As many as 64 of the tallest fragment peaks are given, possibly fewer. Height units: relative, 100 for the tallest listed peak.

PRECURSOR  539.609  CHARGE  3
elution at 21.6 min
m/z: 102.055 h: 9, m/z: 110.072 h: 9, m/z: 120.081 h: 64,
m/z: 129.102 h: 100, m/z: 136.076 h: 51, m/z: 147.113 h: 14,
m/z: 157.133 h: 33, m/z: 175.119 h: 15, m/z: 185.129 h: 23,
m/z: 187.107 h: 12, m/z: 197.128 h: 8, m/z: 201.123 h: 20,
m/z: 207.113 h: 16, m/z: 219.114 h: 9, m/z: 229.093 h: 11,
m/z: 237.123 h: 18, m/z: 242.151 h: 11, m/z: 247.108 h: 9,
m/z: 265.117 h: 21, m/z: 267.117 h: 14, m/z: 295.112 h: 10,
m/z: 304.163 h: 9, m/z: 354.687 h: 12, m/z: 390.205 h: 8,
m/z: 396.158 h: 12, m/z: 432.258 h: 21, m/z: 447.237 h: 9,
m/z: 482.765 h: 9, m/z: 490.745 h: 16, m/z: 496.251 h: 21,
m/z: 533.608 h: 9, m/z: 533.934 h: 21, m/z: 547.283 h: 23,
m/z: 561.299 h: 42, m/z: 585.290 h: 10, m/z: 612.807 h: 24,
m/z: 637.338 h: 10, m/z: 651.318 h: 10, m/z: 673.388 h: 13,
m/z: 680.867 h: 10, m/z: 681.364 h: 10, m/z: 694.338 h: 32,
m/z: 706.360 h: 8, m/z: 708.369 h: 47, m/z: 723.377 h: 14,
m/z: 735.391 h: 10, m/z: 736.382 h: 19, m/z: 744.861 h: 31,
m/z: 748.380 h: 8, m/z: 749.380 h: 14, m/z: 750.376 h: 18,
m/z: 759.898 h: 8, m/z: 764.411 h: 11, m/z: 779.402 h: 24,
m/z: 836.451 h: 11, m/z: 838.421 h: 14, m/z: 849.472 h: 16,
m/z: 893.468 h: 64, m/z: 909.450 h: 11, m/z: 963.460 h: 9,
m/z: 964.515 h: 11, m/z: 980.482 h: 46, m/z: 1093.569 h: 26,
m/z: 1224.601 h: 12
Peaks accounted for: y1 = 175.119 | y2 = 304.163 | y3 = 432.258 | y4 = 561.299 | y5 = 708.369 | y5++ = 354.687 | y6 = 779.402 | y6++ = 390.205 | y8 = 980.482 | y8++ = 490.745 | y9 = 1093.569 | y9++ = 547.283 | y10 = 1224.601 | y10++ = 612.807 | y11++ = 694.338 | y12++ = 744.861 | b5 = 637.338 | b7 = 838.421 | b8 = 909.450 | y8-NH3 = 963.460 | b6-H2O = 706.360 | parent-H2O+++ = 533.608 | parent-NH3+++ = 533.934 | LS internal = 201.123 | AF internal = 219.114 | TY-CO internal = 237.123 | TY-H2O internal = 247.108 | TY internal = 265.117 | YM-CO internal = 267.117 | YM internal = 295.112 | TYM internal = 396.158 | imm. E = 102.055 | imm. F = 120.081 | imm. Y = 136.076
Peptide candidates:
1. KTYMLSNAFEKER - 0.99
Mods: none; Formula: C71H113N19O22S; Calculated mass: 1615.8028 Da; Bond coverage: 11 of 12; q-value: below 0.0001; Organism: Cellulophaga lytica; Neutral mass: 1615.805 Da

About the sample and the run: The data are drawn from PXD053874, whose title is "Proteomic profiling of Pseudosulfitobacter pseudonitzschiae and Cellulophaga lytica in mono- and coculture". The study covers Cellulophaga lytica and Pseudosulfitobacter pseudonitzschiae. Sample details: material: cells from agar colonies; medium: RMAR agar (1.2% agar). Cleavage enzyme: trypsin. MS/MS on Orbitrap Exploris 480, fragmentation by HCD.